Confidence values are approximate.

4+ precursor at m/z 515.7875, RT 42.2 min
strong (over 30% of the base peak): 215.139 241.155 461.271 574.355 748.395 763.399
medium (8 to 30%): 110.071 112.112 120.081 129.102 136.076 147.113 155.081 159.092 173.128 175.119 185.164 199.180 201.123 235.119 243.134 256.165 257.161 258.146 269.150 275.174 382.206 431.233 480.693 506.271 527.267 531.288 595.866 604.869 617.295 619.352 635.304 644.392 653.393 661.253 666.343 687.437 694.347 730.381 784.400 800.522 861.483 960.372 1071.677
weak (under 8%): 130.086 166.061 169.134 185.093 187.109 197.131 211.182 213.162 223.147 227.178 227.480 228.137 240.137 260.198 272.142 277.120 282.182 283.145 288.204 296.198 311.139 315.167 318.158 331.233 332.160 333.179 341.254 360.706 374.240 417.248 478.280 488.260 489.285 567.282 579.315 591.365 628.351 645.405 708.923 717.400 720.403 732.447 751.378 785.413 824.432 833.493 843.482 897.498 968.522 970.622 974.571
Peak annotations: 110.071 (imm. H), 173.128 (a2), 175.119 (y1), 201.123 (b2), 243.134 (y7+++), 296.198 (b3-H2O), 527.267 (y5), 730.381 (y15-H2O++), 784.400 (y8), 824.432 (y17++), 897.498 (y9), 968.522 (y10)
Sequences that fit:
- ISLVLGGDHSLAIGSISGHAR (probable)
Formula: C89H150N28O28
Monoisotopic mass: 2059.1174 Da
Precursor mass error: +1.7 ppm
Matched intensity: 12%
Cleavages seen: 8 of 20
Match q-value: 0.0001
Precursor neutral mass: 2059.121 Da
Residues the ladder does not order: I1-S2, L3-V4, L5-L11, S15-I16, S17-A20
Probable co-eluting peptide: IEPHTGLLLLSVQK, charge 3, m/z 516.64; its peaks: 147.113 (y1), 374.240 (y3), 461.271 (y4), 574.355 (y5), 687.437 (y6), 748.395 (b7), 800.522 (y7), 861.483 (b8), 970.622 (y9), 974.571 (b9), 1071.677 (y10)

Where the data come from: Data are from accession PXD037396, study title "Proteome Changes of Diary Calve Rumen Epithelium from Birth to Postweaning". Sampled organism(s): Bos taurus. Conditions of this sample: strain: Holstein; material: rumen epithelium. The protein sample was treated with trypsin for digestion. Spectra were acquired by HCD fragmentation; the instrument was Q Exactive HF.